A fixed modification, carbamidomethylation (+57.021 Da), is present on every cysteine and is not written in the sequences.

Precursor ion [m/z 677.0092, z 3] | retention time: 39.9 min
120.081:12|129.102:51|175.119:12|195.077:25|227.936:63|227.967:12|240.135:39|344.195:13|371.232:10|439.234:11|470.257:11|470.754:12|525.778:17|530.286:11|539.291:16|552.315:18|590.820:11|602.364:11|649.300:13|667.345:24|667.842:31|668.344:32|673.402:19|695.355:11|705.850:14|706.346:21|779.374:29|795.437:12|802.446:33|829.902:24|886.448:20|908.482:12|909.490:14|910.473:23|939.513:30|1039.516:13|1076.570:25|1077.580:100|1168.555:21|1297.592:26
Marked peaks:
- imm F, 120.08
- y1, 175.12
- b2-H2O, 240.14
- b3, 371.23
- y3, 439.23
- y4, 552.32
- y10 2+, 649.30
- y5, 667.35
- y11 2+, 705.85
- y11 2+ M+1, 706.35
- y12 2+, 779.37
- y6, 795.44
- y13 2+, 829.90
- y14 2+, 886.45
- y7, 910.47
- y8, 1039.52
- y9, 1168.56
- y10, 1297.59
Best candidate: EKLTFLEEEDKDLYTR
Assignment confidence: 99%
Modifications: none
Chemical formula: C90H141N21O32
Error: +0.3 ppm
Explained intensity: 38%
Bond coverage: 13 of 15

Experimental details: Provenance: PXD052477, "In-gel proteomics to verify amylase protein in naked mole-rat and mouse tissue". Species listed for the study: Mus musculus and Heterocephalus glaber. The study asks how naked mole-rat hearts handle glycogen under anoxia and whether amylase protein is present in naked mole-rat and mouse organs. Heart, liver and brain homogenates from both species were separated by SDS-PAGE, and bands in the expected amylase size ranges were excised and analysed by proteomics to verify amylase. The sample: extract: in-gel tryptic digest. The digest was prepared with trypsin. The fragmentation method was HCD, and the measurements were made on Orbitrap Exploris 480.